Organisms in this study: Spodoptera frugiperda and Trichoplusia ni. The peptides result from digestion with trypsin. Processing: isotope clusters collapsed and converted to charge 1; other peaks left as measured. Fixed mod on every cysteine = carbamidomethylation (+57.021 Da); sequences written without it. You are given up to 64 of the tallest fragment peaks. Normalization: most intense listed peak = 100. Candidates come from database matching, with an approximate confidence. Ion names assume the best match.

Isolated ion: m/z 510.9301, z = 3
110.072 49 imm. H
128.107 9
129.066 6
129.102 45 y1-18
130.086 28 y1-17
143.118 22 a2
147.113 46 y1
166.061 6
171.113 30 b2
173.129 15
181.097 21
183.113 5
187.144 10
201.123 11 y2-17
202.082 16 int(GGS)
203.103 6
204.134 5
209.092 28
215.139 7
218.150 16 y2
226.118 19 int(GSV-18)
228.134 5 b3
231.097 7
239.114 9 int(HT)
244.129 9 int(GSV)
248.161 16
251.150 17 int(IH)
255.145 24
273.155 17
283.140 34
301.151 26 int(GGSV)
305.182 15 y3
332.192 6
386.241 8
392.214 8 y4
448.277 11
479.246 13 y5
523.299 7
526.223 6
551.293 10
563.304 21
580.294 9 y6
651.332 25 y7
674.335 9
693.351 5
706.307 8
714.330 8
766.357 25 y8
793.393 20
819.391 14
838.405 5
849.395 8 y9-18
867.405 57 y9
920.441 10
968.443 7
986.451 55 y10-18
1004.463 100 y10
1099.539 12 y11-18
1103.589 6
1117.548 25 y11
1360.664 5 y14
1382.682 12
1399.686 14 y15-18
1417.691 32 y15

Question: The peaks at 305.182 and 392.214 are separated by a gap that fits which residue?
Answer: The spacing of 87.032 matches serine (S), whose residue mass is 87.032.

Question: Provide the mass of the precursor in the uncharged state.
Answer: Computed: 1529.768 Da. Method: (m/z − 1.00728) × 3.

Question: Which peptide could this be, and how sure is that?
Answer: LGGSVIHTDATSSSAK
Confidence in the match: very high, 99%

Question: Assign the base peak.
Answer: The peak at m/z 1004.463 is assigned to y10, which represents the last 10 residues (HTDATSSSAK), charge 1+.

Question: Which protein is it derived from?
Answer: Beta-galactosidase (SFRICE_014378, A0A2H1WN59, Spodoptera frugiperda), residues 2688 to 2703 (other genes whose proteins hold it: 2).